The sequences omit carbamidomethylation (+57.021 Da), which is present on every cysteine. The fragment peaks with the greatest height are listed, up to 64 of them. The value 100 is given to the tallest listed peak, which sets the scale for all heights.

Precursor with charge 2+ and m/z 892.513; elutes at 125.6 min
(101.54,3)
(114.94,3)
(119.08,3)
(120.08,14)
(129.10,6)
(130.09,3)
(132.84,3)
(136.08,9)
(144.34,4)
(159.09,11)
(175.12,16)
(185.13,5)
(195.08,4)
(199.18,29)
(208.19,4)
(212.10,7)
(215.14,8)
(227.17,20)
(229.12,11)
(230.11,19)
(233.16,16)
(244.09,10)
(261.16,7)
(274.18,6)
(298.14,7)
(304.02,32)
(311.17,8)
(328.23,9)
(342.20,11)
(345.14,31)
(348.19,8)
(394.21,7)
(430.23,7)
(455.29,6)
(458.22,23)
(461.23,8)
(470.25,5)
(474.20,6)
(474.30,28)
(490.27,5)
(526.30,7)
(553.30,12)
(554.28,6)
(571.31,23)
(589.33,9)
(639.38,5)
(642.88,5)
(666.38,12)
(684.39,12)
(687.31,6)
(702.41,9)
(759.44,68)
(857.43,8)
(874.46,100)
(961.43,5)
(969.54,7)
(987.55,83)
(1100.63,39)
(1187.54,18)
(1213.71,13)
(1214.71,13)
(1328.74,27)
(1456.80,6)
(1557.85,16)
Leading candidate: IITQDLLLN[+0.9840]GLDSIVR (0.99)
Mods: deamidation on N9 | Calculated mass: 1783.0091 Da | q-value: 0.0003 | Protein match: Homoserine O-acetyltransferase (metAA, A0AAI8MLH4)
Ions assigned: 175.12 y1+, 274.18 y2+, 474.30 y4+, 589.33 y5+, 702.41 y6+, 759.44 y7+, 874.46 y8+, 987.55 y9+, 1100.63 y10+, 1213.71 y11+, 1328.74 y12+, 1456.80 y13+, 1557.85 y14+, 227.17 b2+, 328.23 b3+, 571.31 b5+, 684.39 b6+, 857.43 y8-NH3+, 969.54 y9-H2O+, 553.30 b5-H2O+, 554.28 b5-NH3+, 666.38 b6-H2O+, 199.18 a2+, 212.10 int TQ-H2O, 215.14 int IT, 229.12 int DL, 230.11 int TQ, 244.09 int QD, 342.20 int DLL, 345.14 int TQD, 458.22 int ITQD, 1214.71 y11+ M+1

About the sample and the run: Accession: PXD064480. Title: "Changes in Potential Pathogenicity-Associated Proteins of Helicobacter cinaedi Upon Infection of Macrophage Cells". The sample derives from Helicobacter cinaedi CCUG 18818 = ATCC BAA-847. Bacterial cells lysed in SDS/urea, reduced with DTT, alkylated with iodoacetamide, trypsin digested, StageTip desalted; nanoLC on 50 cm C18 column, Q Exactive HF-X DDA top-15 HCD; Mascot and X! Tandem search. The proteins had been digested by trypsin.